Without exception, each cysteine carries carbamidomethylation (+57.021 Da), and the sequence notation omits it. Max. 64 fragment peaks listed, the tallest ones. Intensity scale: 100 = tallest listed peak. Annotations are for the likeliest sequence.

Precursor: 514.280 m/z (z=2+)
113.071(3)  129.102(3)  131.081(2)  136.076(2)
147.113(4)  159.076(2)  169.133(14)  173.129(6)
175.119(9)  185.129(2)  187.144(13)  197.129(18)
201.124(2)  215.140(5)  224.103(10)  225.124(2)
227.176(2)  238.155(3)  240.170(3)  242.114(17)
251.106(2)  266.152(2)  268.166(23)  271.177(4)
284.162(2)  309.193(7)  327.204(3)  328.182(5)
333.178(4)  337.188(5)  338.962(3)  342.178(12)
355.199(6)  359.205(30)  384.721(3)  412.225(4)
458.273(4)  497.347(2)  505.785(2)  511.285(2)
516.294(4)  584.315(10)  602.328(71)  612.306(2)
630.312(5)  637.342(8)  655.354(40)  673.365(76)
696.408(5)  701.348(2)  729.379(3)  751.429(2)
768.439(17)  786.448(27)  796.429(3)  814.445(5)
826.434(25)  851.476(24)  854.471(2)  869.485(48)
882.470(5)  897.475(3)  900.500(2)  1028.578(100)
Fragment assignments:
m/z 175.119: y(1)
m/z 359.205: y(3)
m/z 458.273: y(4)
m/z 602.328: y(6)
m/z 673.365: y(7)
m/z 337.188: y(7)(2+)
m/z 786.448: y(8)
m/z 869.485: y(9)
m/z 159.076: b(2)
m/z 242.114: b(3)
m/z 355.199: b(4)
m/z 342.178: y(3)-NH3
m/z 584.315: y(6)-H2O
m/z 655.354: y(7)-H2O
m/z 328.182: y(7)-H2O(2+)
m/z 768.439: y(8)-H2O
m/z 384.721: y(8)-H2O(2+)
m/z 851.476: y(9)-H2O
m/z 224.103: b(3)-H2O
m/z 131.081: a(2)
m/z 327.204: a(4)
m/z 169.133: int T(-18.01)L-CO
m/z 185.129: int LA
m/z 197.129: int T(-18.01)L
m/z 266.152: int ST(-18.01)L-H2O
m/z 268.166: int T(-18.01)LA
m/z 284.162: int ST(-18.01)L
Proposed sequence: AST(-18.01)LASGVPSR
Confidence: 0.85
Mods: dehydration on T3 | Molecular formula: C43H74N14O15 | Cleavages seen: 7 of 10 | Residues the ladder does not order: A1-S2, S6-G7, P9-S10

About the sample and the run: Species in the dataset: Homo sapiens and Mus musculus. Protein cleavage by trypsin. Acquisition instrument: Orbitrap Fusion Lumos. The peak lists were processed by MaxQuant, which moves fragments of known charge to their 1+ m/z.